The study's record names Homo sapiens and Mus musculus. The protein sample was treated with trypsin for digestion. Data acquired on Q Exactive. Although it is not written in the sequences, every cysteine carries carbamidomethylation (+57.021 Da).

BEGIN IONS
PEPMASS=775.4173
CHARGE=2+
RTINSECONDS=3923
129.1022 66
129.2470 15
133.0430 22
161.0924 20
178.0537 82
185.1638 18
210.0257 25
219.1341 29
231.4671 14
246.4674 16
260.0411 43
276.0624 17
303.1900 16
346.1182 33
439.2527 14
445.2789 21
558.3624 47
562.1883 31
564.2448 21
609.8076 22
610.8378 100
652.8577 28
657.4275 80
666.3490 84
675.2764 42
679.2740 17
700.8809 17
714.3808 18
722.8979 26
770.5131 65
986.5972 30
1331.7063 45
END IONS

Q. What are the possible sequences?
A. TSKKIVITDCGQLS
Confidence: near certain, 99%

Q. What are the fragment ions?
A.
mz,ion
133.0430,imm C(cam)
161.0924,a(2)
219.1341,y(2)
346.1182,CGQ internal
445.2789,b(4)
558.3624,b(5)
564.2448,y(5)
657.4275,b(6)
666.3490,b(12)++
679.2740,y(6)
714.3808,b(13)-NH3++
722.8979,b(13)++
770.5131,b(7)
986.5972,b(9)
1331.7063,b(12)

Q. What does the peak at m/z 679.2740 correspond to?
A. mz=679.2740; ion=y(6); description=the last 6 residues (DCGQLS), charge 1+